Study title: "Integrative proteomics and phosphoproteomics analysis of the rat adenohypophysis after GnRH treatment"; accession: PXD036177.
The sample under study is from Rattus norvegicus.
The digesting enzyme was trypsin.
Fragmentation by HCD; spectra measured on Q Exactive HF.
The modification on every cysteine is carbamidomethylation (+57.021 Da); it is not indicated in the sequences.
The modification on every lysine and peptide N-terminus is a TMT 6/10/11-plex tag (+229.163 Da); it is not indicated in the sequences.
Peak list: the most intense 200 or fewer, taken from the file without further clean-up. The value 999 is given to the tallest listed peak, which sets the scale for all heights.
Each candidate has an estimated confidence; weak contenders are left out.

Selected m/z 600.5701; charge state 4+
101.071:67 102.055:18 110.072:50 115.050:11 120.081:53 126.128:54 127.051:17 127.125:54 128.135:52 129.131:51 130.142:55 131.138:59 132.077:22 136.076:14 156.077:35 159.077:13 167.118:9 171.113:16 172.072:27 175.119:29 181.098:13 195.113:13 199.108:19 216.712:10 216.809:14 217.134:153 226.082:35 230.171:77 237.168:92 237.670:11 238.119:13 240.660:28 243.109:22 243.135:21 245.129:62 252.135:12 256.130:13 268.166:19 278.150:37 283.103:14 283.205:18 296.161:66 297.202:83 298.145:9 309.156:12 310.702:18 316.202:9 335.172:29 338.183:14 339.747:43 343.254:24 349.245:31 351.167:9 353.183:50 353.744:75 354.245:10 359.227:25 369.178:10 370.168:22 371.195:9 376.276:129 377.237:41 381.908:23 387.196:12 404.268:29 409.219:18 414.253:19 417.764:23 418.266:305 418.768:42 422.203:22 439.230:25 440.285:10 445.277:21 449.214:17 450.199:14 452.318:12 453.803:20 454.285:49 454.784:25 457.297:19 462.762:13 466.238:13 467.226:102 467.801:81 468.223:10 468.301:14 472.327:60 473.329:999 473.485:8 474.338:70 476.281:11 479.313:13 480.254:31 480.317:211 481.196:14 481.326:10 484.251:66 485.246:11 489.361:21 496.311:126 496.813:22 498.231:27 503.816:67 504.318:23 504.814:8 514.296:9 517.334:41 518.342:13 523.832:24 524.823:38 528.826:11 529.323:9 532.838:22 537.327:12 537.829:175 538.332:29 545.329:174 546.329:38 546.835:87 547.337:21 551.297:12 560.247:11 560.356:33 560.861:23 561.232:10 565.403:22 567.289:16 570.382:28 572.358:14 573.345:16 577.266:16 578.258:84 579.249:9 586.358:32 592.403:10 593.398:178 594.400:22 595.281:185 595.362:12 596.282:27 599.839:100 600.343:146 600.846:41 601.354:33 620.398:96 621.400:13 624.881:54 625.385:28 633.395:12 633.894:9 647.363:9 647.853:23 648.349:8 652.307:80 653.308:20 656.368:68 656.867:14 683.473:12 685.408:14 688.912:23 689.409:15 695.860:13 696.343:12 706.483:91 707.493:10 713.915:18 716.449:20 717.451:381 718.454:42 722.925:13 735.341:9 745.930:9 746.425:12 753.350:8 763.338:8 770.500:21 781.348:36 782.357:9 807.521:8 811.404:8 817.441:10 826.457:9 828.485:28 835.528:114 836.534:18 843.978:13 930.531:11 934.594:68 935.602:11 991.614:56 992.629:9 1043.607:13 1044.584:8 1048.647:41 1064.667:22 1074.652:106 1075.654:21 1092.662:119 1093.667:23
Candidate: AVGLISHVLEQNQEGDAAYR
Certainty: probable, 90%
Elemental formula: C101[13C]4H168N29[15N]O34
Precursor mass error: +2.9 ppm
Bonds covered: 17 of 19
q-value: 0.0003
From protein: Methylglutaconyl-CoA hydratase, mitochondrial (Auh, F1LU71)
Position in protein: 226-245
Protein's organism: Rattus norvegicus
Neutral mass: 2398.251 Da
Peak labels:
* 101.071 = immonium Q
* 102.055 = immonium E
* 110.072 = immonium H
* 126.128 = reporter
* 127.125 = reporter
* 128.135 = reporter
* 129.131 = reporter
* 130.142 = reporter
* 131.138 = reporter
* 136.076 = immonium Y
* 175.119 = y(1)
* 230.171 = tag ion
* 298.145 = y(5)++
* 338.183 = y(2)
* 409.219 = y(3)
* 445.277 = b(7)-H2O++
* 454.285 = b(7)++
* 454.784 = b(7)++ M+1
* 457.297 = b(3)
* 480.254 = y(4)
* 503.816 = b(8)++
* 504.318 = b(8)++ M+1
* 560.356 = b(9)++
* 560.861 = b(9)++ M+1
* 570.382 = b(4)
* 578.258 = y(5)-NH3
* 595.281 = y(5)
* 596.282 = y(5) M+1
* 624.881 = b(10)++
* 625.385 = b(10)++ M+1
* 652.307 = y(6)
* 653.308 = y(6) M+1
* 683.473 = b(5)
* 688.912 = b(11)++
* 689.409 = b(11)++ M+1
* 745.930 = b(12)++
* 746.425 = b(12)++ M+1
* 763.338 = y(7)-H2O
* 770.500 = b(6)
* 781.348 = y(7)
* 782.357 = y(7) M+1